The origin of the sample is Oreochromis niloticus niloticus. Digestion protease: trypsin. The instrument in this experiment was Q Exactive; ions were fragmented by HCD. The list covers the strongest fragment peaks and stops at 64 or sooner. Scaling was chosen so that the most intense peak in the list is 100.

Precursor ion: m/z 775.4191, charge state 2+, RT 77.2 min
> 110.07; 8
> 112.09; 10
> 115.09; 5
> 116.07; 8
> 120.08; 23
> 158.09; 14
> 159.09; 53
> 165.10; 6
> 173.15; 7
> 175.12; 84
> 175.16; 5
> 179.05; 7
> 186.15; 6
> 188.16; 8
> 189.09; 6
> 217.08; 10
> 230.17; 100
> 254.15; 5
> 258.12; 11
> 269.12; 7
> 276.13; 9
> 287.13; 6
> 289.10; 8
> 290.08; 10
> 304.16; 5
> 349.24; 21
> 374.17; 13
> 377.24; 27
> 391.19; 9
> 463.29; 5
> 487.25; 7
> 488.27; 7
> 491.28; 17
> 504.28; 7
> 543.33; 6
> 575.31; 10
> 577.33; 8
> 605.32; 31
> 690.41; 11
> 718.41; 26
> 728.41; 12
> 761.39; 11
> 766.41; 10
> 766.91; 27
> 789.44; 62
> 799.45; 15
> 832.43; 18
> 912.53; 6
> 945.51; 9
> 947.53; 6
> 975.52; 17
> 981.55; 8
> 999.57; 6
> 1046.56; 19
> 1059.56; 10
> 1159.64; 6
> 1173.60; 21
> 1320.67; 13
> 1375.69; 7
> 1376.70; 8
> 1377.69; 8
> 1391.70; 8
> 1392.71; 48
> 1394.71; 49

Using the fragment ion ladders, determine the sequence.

With m/z 775.4191 and charge 2+, the precursor has a neutral mass of 1548.824 Da.

For the y series, read from the C-terminus and start from water plus a proton (19.018):
y1 175.12: +156.10 = R
y2 304.16: +129.04 = E
y3 391.19: +87.03 = S
y4 504.28: +113.09 = L/I
y5 575.31: +71.03 = A
y6 761.39: +186.08 = W
y7 832.43: +71.04 = A
y8 945.51: +113.08 = L/I
y9 1059.56: +114.05 = N
y10 1173.60: +114.04 = N
From the final y ion to the whole peptide (MH+): 376.23 = F with the terminal +229.16

b series, N-terminal end first, starting from the mass of a proton (1.007):
b1 377.24: +376.23 = F with the terminal +229.16
b2 491.28: +114.04 = N
b3 605.32: +114.04 = N
b4 718.41: +113.09 = L/I
b5 789.44: +71.03 = A
b6 975.52: +186.08 = W
b7 1046.56: +71.04 = A
b8 1159.64: +113.08 = L/I
How far from the last b ion to MH+ minus water? 372.18 = a gap, not read here

With a calculated mass of 1548.825 Da, [+229.1629]-FNNLAWALSER is the matched peptide. The steps do not tell L from I, so the letters chosen there are not shown by the ladders.

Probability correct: 0.99
Marked peaks:
y1	175.12
y2	304.16
y3	391.19
y4	504.28
y5	575.31
y6	761.39
y7	832.43
y8	945.51
y9	1059.56
y10	1173.60
b1	377.24
b2	491.28
b3	605.32
b4	718.41
b5	789.44
b6	975.52
b7	1046.56
b8	1159.64
y1-NH3	158.09
y2-NH3	287.13
y3-NH3	374.17
y4-NH3	487.25
a1	349.24
a2	463.29
a3	577.33
a4	690.41
a6	947.53
parent-H2O++	766.41
parent-NH3++	766.91
internal SE-CO	189.09
internal SE	217.08
internal AW	258.12
imm R-NH3	112.09
imm F	120.08
imm W	159.09
intact tag	230.17